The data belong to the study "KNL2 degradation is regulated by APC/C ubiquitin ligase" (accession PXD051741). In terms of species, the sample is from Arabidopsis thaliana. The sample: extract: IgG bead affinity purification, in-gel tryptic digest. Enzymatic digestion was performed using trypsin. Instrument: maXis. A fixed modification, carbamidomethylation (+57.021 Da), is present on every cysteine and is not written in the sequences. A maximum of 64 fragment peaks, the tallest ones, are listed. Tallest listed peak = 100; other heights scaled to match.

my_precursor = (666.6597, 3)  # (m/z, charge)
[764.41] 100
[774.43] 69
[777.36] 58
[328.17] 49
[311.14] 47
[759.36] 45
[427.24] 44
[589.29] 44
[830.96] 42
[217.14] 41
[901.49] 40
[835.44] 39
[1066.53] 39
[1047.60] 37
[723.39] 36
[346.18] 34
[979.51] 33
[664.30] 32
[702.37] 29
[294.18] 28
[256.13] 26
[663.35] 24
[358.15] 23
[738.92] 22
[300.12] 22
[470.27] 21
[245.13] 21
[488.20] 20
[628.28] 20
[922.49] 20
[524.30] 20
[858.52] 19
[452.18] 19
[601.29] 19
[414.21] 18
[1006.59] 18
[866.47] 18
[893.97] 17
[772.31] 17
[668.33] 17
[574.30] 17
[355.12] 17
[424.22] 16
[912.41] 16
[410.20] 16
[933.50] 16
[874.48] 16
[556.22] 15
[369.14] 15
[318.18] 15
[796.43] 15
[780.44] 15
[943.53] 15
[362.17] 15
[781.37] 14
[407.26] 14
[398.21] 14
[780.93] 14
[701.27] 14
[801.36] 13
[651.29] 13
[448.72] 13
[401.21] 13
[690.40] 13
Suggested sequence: LMTVPSDSTSGSAGNWLFK (high)
Chemical formula: C88H136N22O29S | Calculated mass: 1996.9564 Da | Explained intensity: 35% | Backbone bonds with an ion: 10 of 18 | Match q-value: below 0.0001 | Measured neutral mass: 1996.957 Da | Order not shown by the fragments: L1-M2, P5-T9, G14-W16, F18-K19
Peak assignments:
764.41: y6
777.36: y15^2
328.17: b3-H2O
427.24: b4-H2O
217.14: a2
835.44: y7
1066.53: y10
346.18: b3
979.51: y9
294.18: y2
358.15: int(GNW)
300.12: int(PSD)
245.13: b2
922.49: y8
414.21: int(NWL)
407.26: y3